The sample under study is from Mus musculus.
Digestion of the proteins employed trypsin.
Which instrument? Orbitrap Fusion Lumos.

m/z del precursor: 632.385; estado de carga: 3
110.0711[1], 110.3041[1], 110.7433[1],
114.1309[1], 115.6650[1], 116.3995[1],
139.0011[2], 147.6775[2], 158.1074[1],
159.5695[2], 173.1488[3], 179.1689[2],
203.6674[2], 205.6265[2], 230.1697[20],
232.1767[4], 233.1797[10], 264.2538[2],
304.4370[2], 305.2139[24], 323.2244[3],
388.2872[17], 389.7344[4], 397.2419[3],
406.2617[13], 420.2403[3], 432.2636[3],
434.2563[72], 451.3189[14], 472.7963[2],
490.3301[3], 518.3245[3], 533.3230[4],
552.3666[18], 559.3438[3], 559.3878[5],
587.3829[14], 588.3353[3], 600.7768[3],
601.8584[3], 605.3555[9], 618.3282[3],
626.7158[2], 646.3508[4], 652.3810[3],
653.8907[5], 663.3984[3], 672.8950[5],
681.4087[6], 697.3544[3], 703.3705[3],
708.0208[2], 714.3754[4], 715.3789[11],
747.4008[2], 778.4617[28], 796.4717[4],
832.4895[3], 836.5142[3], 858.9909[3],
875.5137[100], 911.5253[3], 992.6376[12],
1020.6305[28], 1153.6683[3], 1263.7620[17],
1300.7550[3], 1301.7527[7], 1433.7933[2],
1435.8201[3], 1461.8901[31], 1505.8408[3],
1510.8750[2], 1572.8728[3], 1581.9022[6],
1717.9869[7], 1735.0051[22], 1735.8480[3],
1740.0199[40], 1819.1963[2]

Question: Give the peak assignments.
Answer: y1 +K[TMTpro] at 451.3189, y2 +T at 552.3666, y3 +E at 681.4087, y4 +P at 778.4617, y4++ at 389.7344, y5 +P at 875.5137, y8 +PGK[TMTpro] at 1461.8901, b1 +[TMTpro]-E at 434.2563, b3 +PG at 588.3353, b4 +K[TMTpro] at 1020.6305, b5++ +P at 559.3438, y3-H2O at 663.3984, a1 at 406.2617, a4 at 992.6376, internal GK[TMTpro] at 490.3301, internal PGK[TMTpro] at 587.3829, cleaved tag at 305.2139

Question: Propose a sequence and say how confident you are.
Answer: [TMTpro]-EPGK[TMTpro]PPETK[TMTpro]
Assignment confidence: 0.99

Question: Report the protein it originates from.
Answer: Triadin (Trdn, E9Q9K5), residues 346 to 354.

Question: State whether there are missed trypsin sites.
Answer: Missed sites: 0.